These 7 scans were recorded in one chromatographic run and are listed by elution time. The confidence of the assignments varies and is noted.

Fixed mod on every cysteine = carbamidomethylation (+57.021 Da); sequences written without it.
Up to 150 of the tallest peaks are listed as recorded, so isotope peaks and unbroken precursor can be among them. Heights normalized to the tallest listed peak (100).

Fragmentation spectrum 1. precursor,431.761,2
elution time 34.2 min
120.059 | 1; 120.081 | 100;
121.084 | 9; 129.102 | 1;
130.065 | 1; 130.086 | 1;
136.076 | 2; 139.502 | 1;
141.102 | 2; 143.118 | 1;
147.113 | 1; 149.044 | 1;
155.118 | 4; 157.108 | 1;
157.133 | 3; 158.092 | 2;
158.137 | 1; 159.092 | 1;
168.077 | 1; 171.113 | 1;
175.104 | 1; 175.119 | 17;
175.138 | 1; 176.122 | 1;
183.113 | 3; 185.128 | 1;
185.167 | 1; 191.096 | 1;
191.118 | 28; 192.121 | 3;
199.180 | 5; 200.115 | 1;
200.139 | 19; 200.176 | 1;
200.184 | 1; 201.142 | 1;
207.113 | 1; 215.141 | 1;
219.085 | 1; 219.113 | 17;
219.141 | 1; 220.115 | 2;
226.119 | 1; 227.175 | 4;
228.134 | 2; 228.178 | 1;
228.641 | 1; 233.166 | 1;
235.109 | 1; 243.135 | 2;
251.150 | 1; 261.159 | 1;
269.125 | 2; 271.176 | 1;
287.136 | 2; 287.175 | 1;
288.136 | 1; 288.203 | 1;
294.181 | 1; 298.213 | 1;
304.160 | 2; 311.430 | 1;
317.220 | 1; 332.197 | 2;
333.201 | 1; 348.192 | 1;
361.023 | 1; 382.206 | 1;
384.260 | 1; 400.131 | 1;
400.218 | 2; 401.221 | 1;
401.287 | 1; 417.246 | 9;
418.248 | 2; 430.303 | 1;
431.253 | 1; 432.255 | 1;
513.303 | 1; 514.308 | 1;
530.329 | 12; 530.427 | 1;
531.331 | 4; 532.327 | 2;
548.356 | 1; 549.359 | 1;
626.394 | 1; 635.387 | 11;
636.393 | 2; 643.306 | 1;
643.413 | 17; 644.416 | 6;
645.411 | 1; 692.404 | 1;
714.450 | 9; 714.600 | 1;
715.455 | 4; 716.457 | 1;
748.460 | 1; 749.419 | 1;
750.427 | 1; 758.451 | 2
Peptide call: FALLLER picked at isotope +1 (confidence 0.45); FAIILER picked at isotope +1 (confidence 0.45)
Explained peaks for the leading candidate:
- 120.081: immonium F
- 121.084: immonium F iso1
- 157.108: y1-H2O
- 157.133: int. AL-CO
- 158.092: y1-NH3
- 158.137: int. AL-CO iso1
- 175.119: y1
- 176.122: y1 iso1
- 185.128: int. AL
- 191.118: a2
- 192.121: a2 iso1
- 199.180: int. LL-CO
- 215.141: int. LE-CO
- 219.113: b2
- 220.115: b2 iso1
- 227.175: int. LL
- 228.178: int. LL iso1
- 243.135: int. LE
- 287.136: y2-NH3
- 288.136: y2-NH3 iso1
- 298.213: int. ALL
- 304.160: y2
- 332.197: b3
- 333.201: b3 iso1
- 400.218: y3-NH3
- 401.221: y3-NH3 iso1
- 417.246: y3
- 418.248: y3 iso1
- 513.303: y4-NH3
- 514.308: y4-NH3 iso1
- 530.329: y4
- 531.331: y4 iso1
- 643.413: y5
- 644.416: y5 iso1
- 714.450: y6
- 715.455: y6 iso1
- 716.457: y6 iso2

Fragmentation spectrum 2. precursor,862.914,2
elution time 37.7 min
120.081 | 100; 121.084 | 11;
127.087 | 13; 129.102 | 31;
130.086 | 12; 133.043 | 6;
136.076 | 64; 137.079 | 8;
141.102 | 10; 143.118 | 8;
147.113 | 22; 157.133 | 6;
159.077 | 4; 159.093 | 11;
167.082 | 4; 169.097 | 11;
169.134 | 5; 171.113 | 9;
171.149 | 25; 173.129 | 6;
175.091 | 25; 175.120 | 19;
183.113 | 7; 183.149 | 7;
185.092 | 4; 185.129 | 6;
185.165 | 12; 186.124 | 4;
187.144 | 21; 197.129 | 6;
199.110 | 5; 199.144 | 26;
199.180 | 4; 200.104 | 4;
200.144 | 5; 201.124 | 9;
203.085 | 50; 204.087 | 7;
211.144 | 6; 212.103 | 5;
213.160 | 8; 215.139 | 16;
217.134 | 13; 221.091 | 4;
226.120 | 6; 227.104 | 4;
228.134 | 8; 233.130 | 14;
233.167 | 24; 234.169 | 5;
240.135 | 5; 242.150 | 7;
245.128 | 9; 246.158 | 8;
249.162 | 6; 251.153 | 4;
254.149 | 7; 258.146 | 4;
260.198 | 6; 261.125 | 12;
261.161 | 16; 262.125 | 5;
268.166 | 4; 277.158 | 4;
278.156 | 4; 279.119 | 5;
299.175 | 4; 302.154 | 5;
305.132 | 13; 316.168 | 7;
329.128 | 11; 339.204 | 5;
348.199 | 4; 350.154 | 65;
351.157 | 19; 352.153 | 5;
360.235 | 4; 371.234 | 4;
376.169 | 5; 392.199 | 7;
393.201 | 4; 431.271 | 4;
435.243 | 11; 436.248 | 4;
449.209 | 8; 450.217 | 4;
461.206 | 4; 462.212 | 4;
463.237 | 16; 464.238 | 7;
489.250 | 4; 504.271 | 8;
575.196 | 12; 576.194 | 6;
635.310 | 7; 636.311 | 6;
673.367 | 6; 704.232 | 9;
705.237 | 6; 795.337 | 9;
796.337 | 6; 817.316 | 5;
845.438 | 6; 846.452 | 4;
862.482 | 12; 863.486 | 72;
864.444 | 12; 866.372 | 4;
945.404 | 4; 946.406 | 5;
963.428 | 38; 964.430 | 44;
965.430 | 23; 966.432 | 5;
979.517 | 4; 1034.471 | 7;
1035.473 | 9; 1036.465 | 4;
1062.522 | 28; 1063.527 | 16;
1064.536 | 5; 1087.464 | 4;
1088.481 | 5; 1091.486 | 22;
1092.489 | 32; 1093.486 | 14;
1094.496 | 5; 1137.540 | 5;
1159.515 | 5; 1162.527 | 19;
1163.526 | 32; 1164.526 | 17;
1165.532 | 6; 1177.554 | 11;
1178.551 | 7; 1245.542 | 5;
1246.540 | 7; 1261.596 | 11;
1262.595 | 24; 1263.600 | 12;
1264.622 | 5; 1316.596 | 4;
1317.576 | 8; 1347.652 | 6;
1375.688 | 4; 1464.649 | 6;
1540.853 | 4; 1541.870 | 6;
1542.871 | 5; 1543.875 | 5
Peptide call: AMFIVAGAPACMDELK picked at isotope +1 (confidence 0.99)
Modified residues: only the fixed ones
Explained peaks:
- 120.081: immonium F
- 121.084: immonium F iso1
- 129.102: y1-H2O
- 130.086: y1-NH3
- 133.043: immonium C(cam)
- 147.113: y1
- 175.091: a2
- 200.104: int. AGA
- 203.085: b2
- 204.087: b2 iso1
- 226.120: int. GAP
- 228.134: int. VAG
- 240.135: int. APA
- 260.198: y2
- 329.128: int. PAC
- 350.154: b3
- 351.157: b3 iso1
- 371.234: y3-H2O
- 392.199: int. MFI
- 435.243: a4
- 436.248: a4 iso1
- 463.237: b4
- 464.238: b4 iso1
- 504.271: y4
- 575.196: int. PACMD
- 635.310: y5
- 636.311: y5 iso1
- 795.337: y6
- 796.337: y6 iso1
- 866.372: y7
- 946.406: y8-NH3
- 963.428: y8
- 964.430: y8 iso1
- 965.430: y8 iso2
- 966.432: y8 iso3
- 1034.471: y9
- 1035.473: y9 iso1
- 1091.486: y10
- 1092.489: y10 iso1
- 1093.486: y10 iso2
- 1094.496: y10 iso3
- 1162.527: y11
- 1163.526: y11 iso1
- 1164.526: y11 iso2
- 1165.532: y11 iso3
- 1261.596: y12
- 1262.595: y12 iso1
- 1263.600: y12 iso2
- 1317.576: b13-H2O
- 1464.649: b14

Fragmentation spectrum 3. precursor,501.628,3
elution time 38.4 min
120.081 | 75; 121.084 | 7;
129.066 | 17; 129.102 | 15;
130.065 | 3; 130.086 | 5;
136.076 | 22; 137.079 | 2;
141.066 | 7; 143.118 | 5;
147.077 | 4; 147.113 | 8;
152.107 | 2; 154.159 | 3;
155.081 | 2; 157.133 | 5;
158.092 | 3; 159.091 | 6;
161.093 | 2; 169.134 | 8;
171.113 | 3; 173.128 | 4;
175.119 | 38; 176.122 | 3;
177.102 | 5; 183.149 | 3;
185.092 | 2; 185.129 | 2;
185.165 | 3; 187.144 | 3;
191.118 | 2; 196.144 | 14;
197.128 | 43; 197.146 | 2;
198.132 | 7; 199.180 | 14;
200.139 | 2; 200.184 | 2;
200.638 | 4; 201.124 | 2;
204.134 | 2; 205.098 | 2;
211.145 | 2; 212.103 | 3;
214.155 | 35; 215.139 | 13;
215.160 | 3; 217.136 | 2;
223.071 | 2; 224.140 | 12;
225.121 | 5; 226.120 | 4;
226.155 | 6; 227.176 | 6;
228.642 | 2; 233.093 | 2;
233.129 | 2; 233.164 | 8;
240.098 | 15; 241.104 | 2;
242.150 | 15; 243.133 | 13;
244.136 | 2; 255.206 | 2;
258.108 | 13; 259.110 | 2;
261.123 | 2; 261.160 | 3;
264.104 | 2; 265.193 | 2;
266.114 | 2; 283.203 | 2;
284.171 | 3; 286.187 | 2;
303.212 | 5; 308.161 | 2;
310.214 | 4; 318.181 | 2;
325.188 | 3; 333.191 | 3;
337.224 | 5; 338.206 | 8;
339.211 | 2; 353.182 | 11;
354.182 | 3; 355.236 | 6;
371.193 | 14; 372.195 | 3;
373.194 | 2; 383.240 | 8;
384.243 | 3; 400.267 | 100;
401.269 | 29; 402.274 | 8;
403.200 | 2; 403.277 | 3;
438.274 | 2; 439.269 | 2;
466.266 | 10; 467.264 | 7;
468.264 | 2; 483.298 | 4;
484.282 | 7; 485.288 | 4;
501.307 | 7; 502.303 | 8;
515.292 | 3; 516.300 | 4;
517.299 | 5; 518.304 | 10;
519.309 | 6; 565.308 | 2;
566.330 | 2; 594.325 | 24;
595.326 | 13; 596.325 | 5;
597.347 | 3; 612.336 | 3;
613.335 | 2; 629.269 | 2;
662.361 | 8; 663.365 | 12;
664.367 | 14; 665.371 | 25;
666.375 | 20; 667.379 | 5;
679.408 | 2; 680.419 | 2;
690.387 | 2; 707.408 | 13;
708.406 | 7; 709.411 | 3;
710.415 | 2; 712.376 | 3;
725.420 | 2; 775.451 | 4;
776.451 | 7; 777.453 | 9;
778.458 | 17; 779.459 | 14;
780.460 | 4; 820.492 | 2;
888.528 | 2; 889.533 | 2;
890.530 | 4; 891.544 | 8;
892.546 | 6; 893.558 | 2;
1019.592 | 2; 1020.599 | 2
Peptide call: QLLEQLLFDPKR picked at isotope +3 (confidence 0.99)
Modified residues: none
Explained peaks:
- 120.081: immonium F
- 121.084: immonium F iso1
- 158.092: y1-NH3
- 175.119: y1
- 176.122: y1 iso1
- 199.180: int. LL-CO
- 200.184: int. LL-CO iso1
- 200.638: y3²⁺
- 214.155: a2
- 215.139: int. LE-CO
- 215.160: a2 iso1
- 224.140: b2-H2O
- 225.121: b2-NH3
- 226.155: int. PK
- 227.176: int. LL
- 233.164: int. LF-CO
- 240.098: int. EQ-H2O
- 242.150: b2
- 243.133: int. LE
- 244.136: int. LE iso1
- 258.108: int. EQ
- 259.110: int. EQ iso1
- 261.160: int. LF
- 286.187: y2-NH3
- 303.212: y2
- 337.224: b3-H2O
- 338.206: b3-NH3
- 339.211: b3-NH3 iso1
- 353.182: int. LEQ-H2O
- 354.182: int. LEQ-H2O iso1
- 355.236: b3
- 371.193: int. LEQ
- 372.195: int. LEQ iso1
- 383.240: y3-NH3
- 384.243: y3-NH3 iso1
- 400.267: y3
- 401.269: y3 iso1
- 402.274: y3 iso2
- 403.277: y3 iso3
- 466.266: b4-H2O
- 484.282: b4
- 485.288: b4 iso1
- 502.303: int. QLLF
- 515.292: y4
- 516.300: y4 iso1
- 517.299: y4 iso2
- 518.304: y4 iso3
- 594.325: b5-H2O
- 595.326: b5-H2O iso1
- 596.325: b5-H2O iso2
- 612.336: b5
- 613.335: b5 iso1
- 662.361: y5
- 663.365: b11²⁺
- 707.408: b6-H2O
- 708.406: b6-H2O iso1
- 709.411: b6-H2O iso2
- 710.415: b6-H2O iso3
- 725.420: b6
- 775.451: y6
- 776.451: y6 iso1
- 777.453: y6 iso2
- 778.458: y6 iso3
- 820.492: b7-H2O
- 888.528: y7
- 889.533: y7 iso1
- 890.530: y7 iso2

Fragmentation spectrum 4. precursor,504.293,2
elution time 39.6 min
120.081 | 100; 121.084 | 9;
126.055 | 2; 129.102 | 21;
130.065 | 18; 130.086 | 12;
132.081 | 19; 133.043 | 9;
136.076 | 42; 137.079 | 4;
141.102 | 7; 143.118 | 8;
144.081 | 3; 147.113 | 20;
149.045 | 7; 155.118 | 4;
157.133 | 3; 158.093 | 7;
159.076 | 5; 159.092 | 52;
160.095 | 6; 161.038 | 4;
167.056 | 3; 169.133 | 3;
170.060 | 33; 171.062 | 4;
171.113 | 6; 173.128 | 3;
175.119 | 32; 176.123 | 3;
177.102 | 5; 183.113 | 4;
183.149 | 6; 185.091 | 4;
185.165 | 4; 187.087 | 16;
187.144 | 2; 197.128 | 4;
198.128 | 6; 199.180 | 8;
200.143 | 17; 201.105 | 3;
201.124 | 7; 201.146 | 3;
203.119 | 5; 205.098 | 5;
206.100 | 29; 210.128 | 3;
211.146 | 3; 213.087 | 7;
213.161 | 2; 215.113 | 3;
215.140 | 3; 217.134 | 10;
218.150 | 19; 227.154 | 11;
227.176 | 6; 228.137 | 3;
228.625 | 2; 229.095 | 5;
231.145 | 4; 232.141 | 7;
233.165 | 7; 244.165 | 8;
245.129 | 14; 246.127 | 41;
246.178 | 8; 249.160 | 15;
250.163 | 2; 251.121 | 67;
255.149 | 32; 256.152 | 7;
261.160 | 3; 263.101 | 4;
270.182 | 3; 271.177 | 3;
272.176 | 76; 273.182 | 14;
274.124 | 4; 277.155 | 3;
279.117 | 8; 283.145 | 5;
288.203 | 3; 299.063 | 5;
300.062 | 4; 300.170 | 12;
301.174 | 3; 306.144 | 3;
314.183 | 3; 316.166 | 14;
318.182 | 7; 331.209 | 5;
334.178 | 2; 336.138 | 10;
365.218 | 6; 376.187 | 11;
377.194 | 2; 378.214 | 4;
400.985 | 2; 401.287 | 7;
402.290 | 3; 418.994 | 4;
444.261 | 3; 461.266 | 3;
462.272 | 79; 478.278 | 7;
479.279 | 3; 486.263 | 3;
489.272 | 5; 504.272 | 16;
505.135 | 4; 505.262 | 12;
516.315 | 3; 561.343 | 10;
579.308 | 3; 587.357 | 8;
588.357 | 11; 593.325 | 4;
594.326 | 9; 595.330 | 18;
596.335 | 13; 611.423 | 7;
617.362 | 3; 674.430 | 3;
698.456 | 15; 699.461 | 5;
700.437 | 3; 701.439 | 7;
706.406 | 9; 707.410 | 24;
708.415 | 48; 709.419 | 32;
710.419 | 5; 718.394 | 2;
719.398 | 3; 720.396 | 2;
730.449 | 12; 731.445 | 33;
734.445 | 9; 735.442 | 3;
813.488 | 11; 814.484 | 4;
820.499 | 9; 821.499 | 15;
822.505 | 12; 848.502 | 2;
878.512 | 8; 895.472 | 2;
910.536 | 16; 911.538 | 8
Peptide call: WIINFVGR picked at isotope +3 (confidence 0.75)
Explained peaks:
- 120.081: immonium F
- 121.084: immonium F iso1
- 158.093: y1-NH3
- 159.092: immonium W
- 160.095: immonium W iso1
- 175.119: y1
- 176.123: y1 iso1
- 215.113: y2-NH3
- 232.141: y2
- 272.176: a2
- 273.182: a2 iso1
- 300.170: b2
- 301.174: b2 iso1
- 314.183: y3-NH3
- 331.209: y3
- 478.278: y4
- 479.279: y4 iso1

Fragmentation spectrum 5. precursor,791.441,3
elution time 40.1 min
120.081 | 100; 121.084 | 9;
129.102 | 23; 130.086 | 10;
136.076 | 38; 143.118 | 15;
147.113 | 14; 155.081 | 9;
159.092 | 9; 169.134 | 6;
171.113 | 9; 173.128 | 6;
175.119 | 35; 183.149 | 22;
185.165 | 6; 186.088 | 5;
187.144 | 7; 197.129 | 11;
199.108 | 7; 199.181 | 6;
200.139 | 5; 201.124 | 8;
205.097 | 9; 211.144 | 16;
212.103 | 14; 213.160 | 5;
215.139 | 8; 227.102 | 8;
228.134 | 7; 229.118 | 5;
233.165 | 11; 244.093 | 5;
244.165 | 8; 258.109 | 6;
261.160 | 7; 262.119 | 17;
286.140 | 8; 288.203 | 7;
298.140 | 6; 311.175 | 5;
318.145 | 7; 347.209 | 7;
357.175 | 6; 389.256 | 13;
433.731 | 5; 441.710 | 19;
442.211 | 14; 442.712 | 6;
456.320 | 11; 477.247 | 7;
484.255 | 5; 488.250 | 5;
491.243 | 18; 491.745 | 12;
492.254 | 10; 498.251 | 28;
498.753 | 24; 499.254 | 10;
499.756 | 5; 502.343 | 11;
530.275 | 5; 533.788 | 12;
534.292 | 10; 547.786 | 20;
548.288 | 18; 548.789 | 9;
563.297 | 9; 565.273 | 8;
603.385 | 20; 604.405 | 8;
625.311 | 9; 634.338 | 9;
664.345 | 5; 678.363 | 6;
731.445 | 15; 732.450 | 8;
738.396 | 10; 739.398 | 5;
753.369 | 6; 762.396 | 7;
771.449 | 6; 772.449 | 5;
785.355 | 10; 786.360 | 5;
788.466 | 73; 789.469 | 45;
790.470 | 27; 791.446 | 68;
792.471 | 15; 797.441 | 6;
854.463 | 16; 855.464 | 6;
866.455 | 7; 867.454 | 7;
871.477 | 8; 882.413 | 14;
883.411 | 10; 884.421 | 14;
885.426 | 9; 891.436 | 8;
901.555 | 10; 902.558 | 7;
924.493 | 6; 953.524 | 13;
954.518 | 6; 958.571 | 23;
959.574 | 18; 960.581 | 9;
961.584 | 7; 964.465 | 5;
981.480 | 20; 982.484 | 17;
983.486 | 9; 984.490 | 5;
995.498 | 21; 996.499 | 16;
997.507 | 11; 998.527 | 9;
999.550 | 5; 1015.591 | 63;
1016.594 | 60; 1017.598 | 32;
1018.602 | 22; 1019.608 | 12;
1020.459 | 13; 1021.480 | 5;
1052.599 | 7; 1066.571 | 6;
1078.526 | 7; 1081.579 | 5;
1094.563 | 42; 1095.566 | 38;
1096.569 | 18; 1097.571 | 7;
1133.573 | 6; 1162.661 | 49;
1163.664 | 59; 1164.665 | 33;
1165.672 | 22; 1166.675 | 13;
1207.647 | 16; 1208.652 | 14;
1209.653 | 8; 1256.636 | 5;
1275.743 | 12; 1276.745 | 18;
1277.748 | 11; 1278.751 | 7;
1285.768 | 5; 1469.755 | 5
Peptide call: LPGYVAHQEVIFGGLGQTLTIR picked at isotope +3 (confidence 0.99)
Modified residues: none
Explained peaks:
- 120.081: immonium F
- 121.084: immonium F iso1
- 136.076: immonium Y
- 143.118: int. VA-CO
- 155.081: int. PG
- 171.113: int. VA
- 175.119: y1
- 183.149: a2
- 185.165: int. VI-CO
- 186.088: int. GQ
- 187.144: int. TL-CO
- 197.129: int. TL-H2O
- 201.124: int. EV-CO
- 205.097: int. FG
- 211.144: b2
- 213.160: int. VI
- 215.139: int. TL
- 228.134: int. GGL
- 229.118: int. EV
- 233.165: int. IF-CO
- 258.109: int. QE
- 261.160: int. IF
- 262.119: int. FGG
- 288.203: y2
- 318.145: int. PGY
- 389.256: y3
- 433.731: b8²⁺
- 488.250: int. PGYVA
- 498.251: b9²⁺
- 498.753: b9²⁺ iso1
- 499.254: b9²⁺ iso2
- 499.756: b9²⁺ iso3
- 547.786: b10²⁺
- 548.288: b10²⁺ iso1
- 548.789: b10²⁺ iso2
- 603.385: y5
- 625.311: int. PGYVAH
- 731.445: y6
- 732.450: y6 iso1
- 738.396: b7
- 739.398: b7 iso1
- 788.466: y7
- 789.469: y7 iso1
- 790.470: y7 iso2
- 866.455: b8
- 867.454: b8 iso1
- 901.555: y8
- 902.558: y8 iso1
- 958.571: y9
- 959.574: y9 iso1
- 960.581: y9 iso2
- 961.584: y9 iso3
- 995.498: b9
- 996.499: b9 iso1
- 997.507: b9 iso2
- 1015.591: y10
- 1016.594: y10 iso1
- 1017.598: y10 iso2
- 1018.602: y10 iso3
- 1066.571: a10
- 1094.563: b10
- 1095.566: b10 iso1
- 1096.569: b10 iso2
- 1097.571: b10 iso3
- 1162.661: y11
- 1163.664: y11 iso1
- 1164.665: y11 iso2
- 1165.672: y11 iso3
- 1207.647: b11
- 1208.652: b11 iso1
- 1209.653: b11 iso2
- 1275.743: y12
- 1276.745: y12 iso1
- 1277.748: y12 iso2
- 1278.751: y12 iso3

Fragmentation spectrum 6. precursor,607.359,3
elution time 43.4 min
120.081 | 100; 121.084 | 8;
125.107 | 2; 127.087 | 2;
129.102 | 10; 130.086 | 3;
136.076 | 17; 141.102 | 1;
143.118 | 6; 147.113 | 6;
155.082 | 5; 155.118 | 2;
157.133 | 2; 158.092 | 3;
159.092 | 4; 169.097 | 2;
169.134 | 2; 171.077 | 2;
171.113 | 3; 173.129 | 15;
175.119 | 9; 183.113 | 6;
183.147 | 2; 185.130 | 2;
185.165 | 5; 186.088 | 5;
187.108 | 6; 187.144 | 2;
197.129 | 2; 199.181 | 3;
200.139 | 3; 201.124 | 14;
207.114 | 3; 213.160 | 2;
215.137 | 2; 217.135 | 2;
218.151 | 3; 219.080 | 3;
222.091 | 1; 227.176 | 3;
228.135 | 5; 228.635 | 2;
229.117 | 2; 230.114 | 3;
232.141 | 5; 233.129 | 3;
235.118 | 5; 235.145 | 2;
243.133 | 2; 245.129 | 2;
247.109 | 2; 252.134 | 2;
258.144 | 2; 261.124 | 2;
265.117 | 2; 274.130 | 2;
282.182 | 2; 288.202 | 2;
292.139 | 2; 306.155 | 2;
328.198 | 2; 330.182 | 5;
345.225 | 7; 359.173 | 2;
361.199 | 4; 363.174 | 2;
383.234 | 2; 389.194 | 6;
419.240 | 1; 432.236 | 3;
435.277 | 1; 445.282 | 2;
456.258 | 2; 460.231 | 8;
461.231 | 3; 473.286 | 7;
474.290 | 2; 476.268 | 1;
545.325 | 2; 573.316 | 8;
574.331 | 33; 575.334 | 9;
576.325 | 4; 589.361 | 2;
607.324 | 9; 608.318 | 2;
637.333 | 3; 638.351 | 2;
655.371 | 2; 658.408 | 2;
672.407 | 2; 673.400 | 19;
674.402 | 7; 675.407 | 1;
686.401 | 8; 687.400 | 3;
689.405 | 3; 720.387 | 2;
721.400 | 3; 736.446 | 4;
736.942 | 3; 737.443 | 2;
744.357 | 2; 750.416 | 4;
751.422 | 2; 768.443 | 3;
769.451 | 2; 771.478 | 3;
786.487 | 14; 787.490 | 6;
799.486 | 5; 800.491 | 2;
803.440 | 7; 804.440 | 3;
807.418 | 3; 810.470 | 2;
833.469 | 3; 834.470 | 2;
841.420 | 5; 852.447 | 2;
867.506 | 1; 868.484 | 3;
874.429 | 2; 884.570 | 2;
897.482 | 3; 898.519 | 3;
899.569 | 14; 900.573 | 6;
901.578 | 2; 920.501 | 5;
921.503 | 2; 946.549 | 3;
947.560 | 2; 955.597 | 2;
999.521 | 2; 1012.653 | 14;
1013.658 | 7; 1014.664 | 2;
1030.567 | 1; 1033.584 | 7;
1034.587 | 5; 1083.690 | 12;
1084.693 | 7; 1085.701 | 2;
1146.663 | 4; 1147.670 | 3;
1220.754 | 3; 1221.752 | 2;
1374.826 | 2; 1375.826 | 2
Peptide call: LSFPGPHALLLVTQLGR picked at isotope +1 (confidence 0.99)
Modified residues: none
Explained peaks:
- 120.081: immonium F
- 121.084: immonium F iso1
- 127.087: int. PG-CO
- 143.118: int. LG-CO
- 155.082: int. PG
- 157.133: int. AL-CO
- 158.092: y1-NH3
- 171.113: int. LG
- 173.129: a2
- 175.119: y1
- 183.113: b2-H2O
- 185.130: int. AL
- 185.165: int. LV-CO
- 199.181: int. LL-CO
- 201.124: b2
- 213.160: int. LV
- 217.135: int. FP-CO
- 227.176: int. LL
- 230.114: int. TQ
- 232.141: y2
- 235.118: int. PH
- 245.129: int. FP
- 252.134: int. PGP
- 292.139: int. GPH
- 306.155: int. PHA
- 328.198: y3-NH3
- 330.182: b3-H2O
- 345.225: y3
- 389.194: int. PGPH
- 419.240: int. PHAL
- 456.258: y4-NH3
- 460.231: int. PGPHA
- 461.231: int. PGPHA iso1
- 473.286: y4
- 474.290: y4 iso1
- 573.316: int. PGPHAL
- 574.331: y5
- 575.334: y5 iso1
- 673.400: y6
- 674.402: y6 iso1
- 675.407: y6 iso2
- 736.446: y14²⁺
- 736.942: y14²⁺ iso1
- 737.443: y14²⁺ iso2
- 786.487: y7
- 787.490: y7 iso1
- 807.418: b8
- 899.569: y8
- 900.573: y8 iso1
- 901.578: y8 iso2
- 920.501: b9
- 921.503: b9 iso1
- 1012.653: y9
- 1013.658: y9 iso1
- 1014.664: y9 iso2
- 1033.584: b10
- 1034.587: b10 iso1
- 1083.690: y10
- 1084.693: y10 iso1
- 1085.701: y10 iso2
- 1146.663: b11
- 1147.670: b11 iso1
- 1220.754: y11
- 1221.752: y11 iso1
- 1374.826: y13
- 1375.826: y13 iso1

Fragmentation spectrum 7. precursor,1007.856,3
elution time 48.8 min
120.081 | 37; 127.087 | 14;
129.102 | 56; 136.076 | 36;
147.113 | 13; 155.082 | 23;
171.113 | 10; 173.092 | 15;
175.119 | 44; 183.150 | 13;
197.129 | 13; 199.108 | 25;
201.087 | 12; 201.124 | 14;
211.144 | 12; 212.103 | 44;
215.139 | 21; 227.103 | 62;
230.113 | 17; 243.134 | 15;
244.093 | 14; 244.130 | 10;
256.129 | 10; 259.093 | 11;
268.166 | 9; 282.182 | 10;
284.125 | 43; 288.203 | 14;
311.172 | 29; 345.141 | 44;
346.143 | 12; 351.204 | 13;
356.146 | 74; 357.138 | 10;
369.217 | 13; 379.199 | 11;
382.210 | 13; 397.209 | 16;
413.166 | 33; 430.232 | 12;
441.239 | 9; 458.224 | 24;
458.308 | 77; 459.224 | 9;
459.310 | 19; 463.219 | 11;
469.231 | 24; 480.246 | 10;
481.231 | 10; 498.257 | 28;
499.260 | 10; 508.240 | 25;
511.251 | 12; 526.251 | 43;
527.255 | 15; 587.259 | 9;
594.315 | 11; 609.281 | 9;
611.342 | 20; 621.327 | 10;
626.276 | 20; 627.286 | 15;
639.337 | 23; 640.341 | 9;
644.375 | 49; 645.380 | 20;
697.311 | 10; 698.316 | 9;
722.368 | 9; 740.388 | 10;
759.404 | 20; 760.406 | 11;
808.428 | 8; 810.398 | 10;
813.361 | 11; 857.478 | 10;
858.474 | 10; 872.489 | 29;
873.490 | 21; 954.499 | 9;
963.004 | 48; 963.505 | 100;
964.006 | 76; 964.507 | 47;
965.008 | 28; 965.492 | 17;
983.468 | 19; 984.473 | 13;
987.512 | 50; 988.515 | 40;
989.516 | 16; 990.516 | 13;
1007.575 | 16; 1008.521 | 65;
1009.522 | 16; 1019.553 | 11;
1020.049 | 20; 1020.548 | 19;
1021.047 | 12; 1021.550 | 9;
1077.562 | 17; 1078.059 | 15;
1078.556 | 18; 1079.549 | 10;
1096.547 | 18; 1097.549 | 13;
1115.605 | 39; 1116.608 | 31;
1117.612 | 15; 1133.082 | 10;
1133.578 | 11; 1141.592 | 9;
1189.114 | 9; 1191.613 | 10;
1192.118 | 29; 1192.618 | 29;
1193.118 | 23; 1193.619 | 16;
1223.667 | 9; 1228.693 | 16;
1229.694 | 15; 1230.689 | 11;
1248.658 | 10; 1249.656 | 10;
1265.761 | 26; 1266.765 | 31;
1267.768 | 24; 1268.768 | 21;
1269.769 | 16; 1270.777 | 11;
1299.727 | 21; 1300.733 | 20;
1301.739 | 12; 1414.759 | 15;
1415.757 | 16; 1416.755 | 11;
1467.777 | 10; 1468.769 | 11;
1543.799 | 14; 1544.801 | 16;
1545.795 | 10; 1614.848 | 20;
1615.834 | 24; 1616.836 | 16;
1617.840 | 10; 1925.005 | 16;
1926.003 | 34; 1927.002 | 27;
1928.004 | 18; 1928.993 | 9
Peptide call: LGPEEITQDIPNVAEDALKDLDADGIIR picked at isotope +1 (confidence 0.95)
Modified residues: none
Explained peaks:
- 171.113: b2
- 175.119: y1
- 244.093: int. ADG
- 268.166: b3
- 284.125: int. GPE
- 288.203: y2
- 311.172: int. PNV
- 345.141: int. TQD
- 346.143: int. TQD iso1
- 356.146: int. PEE
- 369.217: a4
- 379.199: b4-H2O
- 382.210: int. PNVA
- 397.209: b4
- 413.166: int. GPEE
- 458.224: int. ITQD
- 458.308: y4
- 459.224: int. ITQD iso1
- 459.310: y4 iso1
- 469.231: int. PEEI
- 498.257: a5
- 499.260: a5 iso1
- 508.240: b5-H2O
- 511.251: int. PNVAE
- 526.251: b5
- 527.255: b5 iso1
- 611.342: a6
- 621.327: b6-H2O
- 626.276: int. PNVAED
- 639.337: b6
- 640.341: b6 iso1
- 644.375: y6
- 645.380: y6 iso1
- 722.368: b7-H2O
- 740.388: b7
- 759.404: y7
- 760.406: y7 iso1
- 872.489: y8
- 873.490: y8 iso1
- 954.499: y18-NH3²⁺
- 963.004: y18²⁺
- 963.505: y18²⁺ iso1
- 964.006: y18²⁺ iso2
- 964.507: y18²⁺ iso3
- 983.468: b9
- 984.473: b9 iso1
- 987.512: y9
- 988.515: y9 iso1
- 989.516: y9 iso2
- 990.516: y9 iso3
- 1019.553: y19²⁺
- 1020.049: y19²⁺ iso1
- 1020.548: y19²⁺ iso2
- 1021.047: y19²⁺ iso3
- 1096.547: b10
- 1097.549: b10 iso1
- 1115.605: y10
- 1116.608: y10 iso1
- 1117.612: y10 iso2
- 1191.613: y22²⁺
- 1192.118: y22²⁺ iso1
- 1192.618: y22²⁺ iso2
- 1193.118: y22²⁺ iso3
- 1228.693: y11
- 1229.694: y11 iso1
- 1230.689: y11 iso2
- 1299.727: y12
- 1300.733: y12 iso1
- 1301.739: y12 iso2
- 1414.759: y13
- 1415.757: y13 iso1
- 1416.755: y13 iso2
- 1543.799: y14
- 1544.801: y14 iso1
- 1545.795: y14 iso2
- 1614.848: y15
- 1925.005: y18
- 1926.003: y18 iso1
- 1927.002: y18 iso2
- 1928.004: y18 iso3

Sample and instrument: enzyme=trypsin. Which instrument and fragmentation? Q Exactive HF and HCD.